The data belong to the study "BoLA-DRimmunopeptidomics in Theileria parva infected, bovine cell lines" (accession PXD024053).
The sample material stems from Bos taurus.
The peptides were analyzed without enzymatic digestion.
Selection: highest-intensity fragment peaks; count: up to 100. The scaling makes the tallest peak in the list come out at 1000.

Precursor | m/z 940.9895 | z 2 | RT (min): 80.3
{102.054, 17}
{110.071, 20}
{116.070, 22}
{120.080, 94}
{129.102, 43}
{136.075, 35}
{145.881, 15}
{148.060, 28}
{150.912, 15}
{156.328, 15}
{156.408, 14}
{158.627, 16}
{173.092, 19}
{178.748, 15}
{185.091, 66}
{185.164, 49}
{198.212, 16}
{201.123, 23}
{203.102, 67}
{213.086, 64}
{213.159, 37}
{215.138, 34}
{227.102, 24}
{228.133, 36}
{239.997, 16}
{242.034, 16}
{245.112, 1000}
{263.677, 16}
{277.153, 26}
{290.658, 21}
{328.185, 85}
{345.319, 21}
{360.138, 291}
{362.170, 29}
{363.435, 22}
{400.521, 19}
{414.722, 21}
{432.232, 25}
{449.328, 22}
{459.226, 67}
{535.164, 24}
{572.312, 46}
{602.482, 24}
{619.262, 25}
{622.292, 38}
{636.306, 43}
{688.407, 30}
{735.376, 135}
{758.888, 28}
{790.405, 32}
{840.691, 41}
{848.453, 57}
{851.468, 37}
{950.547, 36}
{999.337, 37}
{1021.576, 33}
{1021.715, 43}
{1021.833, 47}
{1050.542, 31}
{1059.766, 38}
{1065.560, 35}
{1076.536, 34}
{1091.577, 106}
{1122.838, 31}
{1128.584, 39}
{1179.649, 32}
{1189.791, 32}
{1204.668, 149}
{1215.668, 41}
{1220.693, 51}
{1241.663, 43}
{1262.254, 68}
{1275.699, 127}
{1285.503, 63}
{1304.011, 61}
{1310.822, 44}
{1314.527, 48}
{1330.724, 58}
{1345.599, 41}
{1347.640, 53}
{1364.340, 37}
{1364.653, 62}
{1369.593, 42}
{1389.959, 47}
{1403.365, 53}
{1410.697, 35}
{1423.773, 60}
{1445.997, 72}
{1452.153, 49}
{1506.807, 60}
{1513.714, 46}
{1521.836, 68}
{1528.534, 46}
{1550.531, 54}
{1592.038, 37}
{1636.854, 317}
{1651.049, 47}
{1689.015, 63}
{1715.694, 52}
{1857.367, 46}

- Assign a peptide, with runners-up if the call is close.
  IVDMLYLKDLAFVDPE
Confidence in the match: firm
Runners-up: none found

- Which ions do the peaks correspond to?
  imm(E) (102.054); imm(F) (120.080); imm(Y) (136.075); y1 (148.060); int(DP-CO) (185.091); a2 (185.164); int(DP) (213.086); b2 (213.159); y2-H2O (227.102); y2 (245.112); int(LY) (277.153); b3 (328.185); y3 (360.138); int(FVD) (362.170); b4 (459.226); b5 (572.312); b6 (735.376); y7 (790.405); b7 (848.453); b9 (1091.577); y10-H2O (1128.584); b10 (1204.668); b11 (1275.699); b13 (1521.836); b14 (1636.854)

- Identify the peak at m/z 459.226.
  That peak, m/z 459.226, is b4: the first 4 residues (IVDM), charge 1+.

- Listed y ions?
  y1, y2, y3 and y7.

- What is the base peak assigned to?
  The ion y2 accounts for m/z 245.112: the last 2 residues (PE), charge 1+.